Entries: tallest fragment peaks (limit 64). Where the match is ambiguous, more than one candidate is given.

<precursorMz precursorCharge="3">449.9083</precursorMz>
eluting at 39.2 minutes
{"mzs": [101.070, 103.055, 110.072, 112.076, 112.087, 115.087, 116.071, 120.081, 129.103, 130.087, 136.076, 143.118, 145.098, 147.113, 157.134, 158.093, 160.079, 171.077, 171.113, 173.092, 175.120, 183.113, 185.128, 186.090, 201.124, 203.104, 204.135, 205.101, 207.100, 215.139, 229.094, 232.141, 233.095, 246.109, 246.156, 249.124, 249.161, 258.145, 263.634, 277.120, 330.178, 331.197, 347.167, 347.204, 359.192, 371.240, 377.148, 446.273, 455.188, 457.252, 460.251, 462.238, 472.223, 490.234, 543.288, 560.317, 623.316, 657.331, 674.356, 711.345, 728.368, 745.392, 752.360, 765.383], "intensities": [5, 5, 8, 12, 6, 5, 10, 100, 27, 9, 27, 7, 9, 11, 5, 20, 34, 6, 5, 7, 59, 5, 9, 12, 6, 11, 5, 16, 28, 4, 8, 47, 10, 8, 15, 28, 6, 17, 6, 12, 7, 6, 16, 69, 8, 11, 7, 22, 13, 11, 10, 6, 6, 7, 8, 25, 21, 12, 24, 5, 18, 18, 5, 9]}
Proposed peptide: MTSGLLANNVTAR
Confidence: very high, 99%
Formula: C55H98N18O19S
Calculated mass: 1346.6976 Da
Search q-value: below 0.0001
Neutral mass: 1346.703 Da
Order not shown by the fragments: M1-T2, S3-G4
Peak identities:
ion	m/z
imm R-NH3	112.087
y1-NH3	158.093
y1	175.120
a2	205.101
b2	233.095
internal-TSG	246.109
y2	246.156
internal-SGL	258.145
y3-NH3	330.178
y3	347.204
internal-TSGL	359.192
b4	377.148
y4	446.273
a5	462.238
b5-H2O	472.223
b5	490.234
y5-NH3	543.288
y5	560.317
y6-NH3	657.331
b7	674.356
y7-NH3	728.368
y7	745.392

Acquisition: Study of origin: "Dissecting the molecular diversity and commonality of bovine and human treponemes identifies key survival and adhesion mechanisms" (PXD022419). The peptides come from proteins digested with trypsin. Instrument: Q Exactive.